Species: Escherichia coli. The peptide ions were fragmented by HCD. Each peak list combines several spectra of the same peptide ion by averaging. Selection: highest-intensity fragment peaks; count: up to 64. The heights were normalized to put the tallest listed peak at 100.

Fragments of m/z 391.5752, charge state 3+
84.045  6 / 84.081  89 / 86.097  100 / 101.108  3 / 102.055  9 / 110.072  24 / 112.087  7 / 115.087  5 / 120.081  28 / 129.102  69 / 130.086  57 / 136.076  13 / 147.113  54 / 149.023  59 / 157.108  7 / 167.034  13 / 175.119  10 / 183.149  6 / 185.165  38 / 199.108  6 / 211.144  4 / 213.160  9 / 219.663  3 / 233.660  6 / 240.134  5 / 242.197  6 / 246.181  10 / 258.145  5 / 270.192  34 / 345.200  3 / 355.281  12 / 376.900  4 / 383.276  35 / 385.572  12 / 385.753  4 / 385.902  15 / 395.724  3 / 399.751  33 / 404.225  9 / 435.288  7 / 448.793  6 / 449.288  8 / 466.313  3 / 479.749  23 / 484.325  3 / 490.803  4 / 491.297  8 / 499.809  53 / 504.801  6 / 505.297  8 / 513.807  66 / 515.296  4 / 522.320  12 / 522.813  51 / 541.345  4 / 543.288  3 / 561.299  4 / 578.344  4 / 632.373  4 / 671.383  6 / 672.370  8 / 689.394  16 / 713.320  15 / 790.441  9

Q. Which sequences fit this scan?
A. RLLTGTRVEK [very strong, 99%]

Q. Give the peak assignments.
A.
  84.045 Imm-E-H2O
  84.081 Imm-K-NH3
  86.097 Imm-L/I
  101.108 Imm-K
  102.055 Imm-E
  112.087 Imm-R-NH3
  129.102 y1-H2O
  130.086 y1-NH3
  147.113 y1
  233.660 b4-H2O 2+
  242.197 a2
  258.145 y2-H2O
  270.192 b2
  345.200 y6 2+
  355.281 a3
  383.276 b3
  385.572 prec-H2O 3+
  385.902 prec-NH3 3+
  395.724 y7 2+
  399.751 b7 2+
  449.288 b8 2+
  466.313 b4-H2O
  484.325 b4
  504.801 b9-H2O 2+
  505.297 b9-NH3 2+
  513.807 b9 2+
  541.345 b5
  632.373 y5
  671.383 y6-H2O
  672.370 y6-NH3
  689.394 y6
  790.441 y7